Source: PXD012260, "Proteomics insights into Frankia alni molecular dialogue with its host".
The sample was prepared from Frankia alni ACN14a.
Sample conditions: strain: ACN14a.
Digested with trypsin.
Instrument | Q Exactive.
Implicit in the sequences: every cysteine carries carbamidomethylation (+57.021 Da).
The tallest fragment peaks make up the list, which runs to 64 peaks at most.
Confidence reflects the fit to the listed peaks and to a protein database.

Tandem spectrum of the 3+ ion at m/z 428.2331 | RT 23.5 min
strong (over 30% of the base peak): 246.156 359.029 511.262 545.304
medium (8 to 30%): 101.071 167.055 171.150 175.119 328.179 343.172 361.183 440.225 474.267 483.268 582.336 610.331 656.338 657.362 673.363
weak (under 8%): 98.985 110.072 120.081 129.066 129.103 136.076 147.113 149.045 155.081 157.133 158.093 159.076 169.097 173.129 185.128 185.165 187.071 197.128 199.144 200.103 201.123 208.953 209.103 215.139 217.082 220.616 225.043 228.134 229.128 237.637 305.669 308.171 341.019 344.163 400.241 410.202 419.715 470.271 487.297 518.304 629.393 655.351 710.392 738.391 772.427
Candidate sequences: {"RGEPAVQALDAR": "99%"}
Formula: C53H91N19O18 | Calculated monoisotopic mass: 1281.6789 Da | Precursor error: -1.1 ppm | Intensity explained: 71% | Backbone bonds with an ion: 9 of 11 | From protein: Protein-export membrane protein SecF (secF, Q0RNU2) | Order not fixed by the main ion series: R1-E3
Labelled peaks:
101.071	imm Q
157.133	internal AL-CO
158.093	y1-NH3
159.076	internal GE-CO
169.097	internal PA
175.119	y1
185.128	internal AL
187.071	internal GE
200.103	internal QA
220.616	b4++
228.134	internal VQ
229.128	y2-NH3
237.637	y4++
246.156	y2
305.669	b6++
328.179	y6-H2O++
343.172	b3
361.183	y3
440.225	b4
474.267	y4
483.268	a5
511.262	b5
545.304	y5
582.336	a6
610.331	b6
655.351	y6-H2O
656.338	y6-NH3
673.363	y6
710.392	a7
738.391	b7
772.427	y7